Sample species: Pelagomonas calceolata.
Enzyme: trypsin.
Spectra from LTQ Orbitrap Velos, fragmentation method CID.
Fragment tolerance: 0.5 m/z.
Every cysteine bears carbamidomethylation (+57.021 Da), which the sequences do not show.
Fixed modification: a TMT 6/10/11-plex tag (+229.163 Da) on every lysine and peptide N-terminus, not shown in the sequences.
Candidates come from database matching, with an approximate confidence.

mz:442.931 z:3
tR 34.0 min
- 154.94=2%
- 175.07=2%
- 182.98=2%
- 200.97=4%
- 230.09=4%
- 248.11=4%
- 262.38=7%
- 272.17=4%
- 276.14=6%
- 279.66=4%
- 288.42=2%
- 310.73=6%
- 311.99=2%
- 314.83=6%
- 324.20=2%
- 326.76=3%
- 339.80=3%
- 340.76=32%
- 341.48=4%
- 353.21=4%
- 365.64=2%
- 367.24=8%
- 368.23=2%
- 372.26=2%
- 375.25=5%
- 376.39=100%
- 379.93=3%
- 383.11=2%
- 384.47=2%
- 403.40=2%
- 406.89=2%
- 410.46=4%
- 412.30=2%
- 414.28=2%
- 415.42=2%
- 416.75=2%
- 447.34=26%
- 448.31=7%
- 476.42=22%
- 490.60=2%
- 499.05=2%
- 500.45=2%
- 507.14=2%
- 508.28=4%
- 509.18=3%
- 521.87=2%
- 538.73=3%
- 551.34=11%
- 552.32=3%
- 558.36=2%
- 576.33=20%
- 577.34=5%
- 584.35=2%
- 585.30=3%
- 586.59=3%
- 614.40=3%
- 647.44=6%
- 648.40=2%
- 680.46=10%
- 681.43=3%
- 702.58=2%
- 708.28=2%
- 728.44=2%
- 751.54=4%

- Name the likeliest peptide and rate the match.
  {"HALEAEAK": "near certain"}

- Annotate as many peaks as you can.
  y4(2+) (324.20) | b4(2+) (340.76) | b1 (367.24) | b1 13C (368.23) | y1 or b5(2+) (376.39) | y2 (447.34) | y2 13C (448.31) | b7(2+) (476.42) | b3 (551.34) | b3 13C (552.32) | y3 (576.33) | y3 13C (577.34) | y4 (647.44) | y4 13C (648.40) | b4 (680.46) | b4 13C (681.43) | b5 (751.54)

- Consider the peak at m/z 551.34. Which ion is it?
  The signal at m/z 551.34 corresponds to b3, namely the first 3 residues (HAL), charge 1+.

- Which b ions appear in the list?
  b1, b3, b4, b5 and b7.

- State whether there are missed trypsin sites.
  The peptide contains none.